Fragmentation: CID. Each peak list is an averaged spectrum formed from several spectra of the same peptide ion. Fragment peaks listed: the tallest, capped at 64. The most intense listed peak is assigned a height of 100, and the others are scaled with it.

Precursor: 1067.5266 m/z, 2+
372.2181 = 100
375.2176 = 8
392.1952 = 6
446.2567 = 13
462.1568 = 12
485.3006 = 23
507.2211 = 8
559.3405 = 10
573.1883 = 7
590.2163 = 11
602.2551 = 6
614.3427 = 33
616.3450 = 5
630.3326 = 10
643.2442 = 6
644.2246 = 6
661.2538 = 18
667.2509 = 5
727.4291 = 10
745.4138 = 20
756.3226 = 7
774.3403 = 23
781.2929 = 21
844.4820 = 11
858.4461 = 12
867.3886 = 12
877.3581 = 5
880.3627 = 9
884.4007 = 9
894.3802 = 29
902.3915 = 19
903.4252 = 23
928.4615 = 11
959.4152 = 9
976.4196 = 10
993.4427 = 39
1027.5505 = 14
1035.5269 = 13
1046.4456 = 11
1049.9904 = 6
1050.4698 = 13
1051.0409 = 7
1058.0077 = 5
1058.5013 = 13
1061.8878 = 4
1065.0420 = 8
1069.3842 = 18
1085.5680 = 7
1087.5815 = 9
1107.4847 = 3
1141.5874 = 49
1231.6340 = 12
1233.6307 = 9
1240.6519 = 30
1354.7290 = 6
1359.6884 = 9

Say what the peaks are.
372.2181 y4, 392.1952 b3, 485.3006 y5, 507.2211 b4, 614.3427 y6, 667.2509 b5, 727.4291 y7, 781.2929 b6, 877.3581 b7-NH3, 894.3802 b7, 928.4615 y17 2+, 976.4196 b8-NH3, 993.4427 b8, 1027.5505 y9, 1050.4698 b9, 1058.5013 prec-H2O 2+, 1107.4847 b10, 1141.5874 y11, 1240.6519 y12

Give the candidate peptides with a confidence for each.
FMIDC[+57.0215]NIVGGNWIELPAGK (prob. 99%)